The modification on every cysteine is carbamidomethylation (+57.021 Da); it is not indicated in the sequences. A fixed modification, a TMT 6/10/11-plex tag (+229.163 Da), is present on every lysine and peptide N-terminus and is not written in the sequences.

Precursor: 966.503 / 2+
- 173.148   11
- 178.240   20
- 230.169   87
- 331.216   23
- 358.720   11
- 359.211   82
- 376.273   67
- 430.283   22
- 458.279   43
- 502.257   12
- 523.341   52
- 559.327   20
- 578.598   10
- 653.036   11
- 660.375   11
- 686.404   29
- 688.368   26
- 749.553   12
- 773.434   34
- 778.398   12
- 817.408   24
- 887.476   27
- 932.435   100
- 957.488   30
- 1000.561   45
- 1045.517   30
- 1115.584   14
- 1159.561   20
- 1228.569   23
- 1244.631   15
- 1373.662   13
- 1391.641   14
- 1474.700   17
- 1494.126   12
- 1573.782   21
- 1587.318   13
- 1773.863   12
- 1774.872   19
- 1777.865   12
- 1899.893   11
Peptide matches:
1. EVTEEDLNSYFK	very high
PTMs: only the fixed ones; Chemical formula: C81[13C]8H136N16[15N]2O29; Calculated monoisotopic mass: 1930.9930 Da; Explained intensity: 81%; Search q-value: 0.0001; Protein match: 3-hydroxyisobutyryl-CoA hydrolase (HIBCH, A0ABI7ZCK7); Position in protein: 398-409; Protein's organism: Felis catus; Precursor neutral mass: 1930.991 Da; Order not fixed by the main ion series: none
Matched peaks:
- 173.148   11 ?
- 178.240   20 ?
- 230.169   87 cleaved tag
- 331.216   23 a(1)+
- 358.720   11 ?
- 359.211   82 b(1)+
- 376.273   67 y(1)+
- 430.283   22 a(2)+
- 458.279   43 b(2)+
- 502.257   12 ?
- 523.341   52 y(2)+
- 559.327   20 b(3)+
- 578.598   10 ?
- 653.036   11 ?
- 660.375   11 a(4)+
- 686.404   29 y(3)+
- 688.368   26 b(4)+
- 749.553   12 ?
- 773.434   34 y(4)+
- 778.398   12 y(11)-H2O++
- 817.408   24 b(5)+
- 887.476   27 y(5)+
- 932.435   100 b(6)+
- 957.488   30 p-H2O++
- 1000.561   45 y(6)+
- 1045.517   30 b(7)+
- 1115.584   14 y(7)+
- 1159.561   20 b(8)+
- 1228.569   23 ?
- 1244.631   15 y(8)+
- 1373.662   13 y(9)+
- 1391.641   14 b(10)-H2O+
- 1474.700   17 ?
- 1494.126   12 ?
- 1573.782   21 y(11)+
- 1587.318   13 ?
- 1773.863   12 ?
- 1774.872   19 ?
- 1777.865   12 ?
- 1899.893   11 ?

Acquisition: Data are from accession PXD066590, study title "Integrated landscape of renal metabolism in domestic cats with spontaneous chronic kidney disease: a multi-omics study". Species of origin: Felis catus. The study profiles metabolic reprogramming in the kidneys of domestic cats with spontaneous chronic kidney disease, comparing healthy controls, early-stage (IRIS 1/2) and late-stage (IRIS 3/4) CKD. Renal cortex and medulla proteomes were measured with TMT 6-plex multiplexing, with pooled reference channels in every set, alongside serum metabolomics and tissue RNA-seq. The sample: material: kidney cortex. Protease used: trypsin. Spectrometer: Orbitrap Fusion Lumos.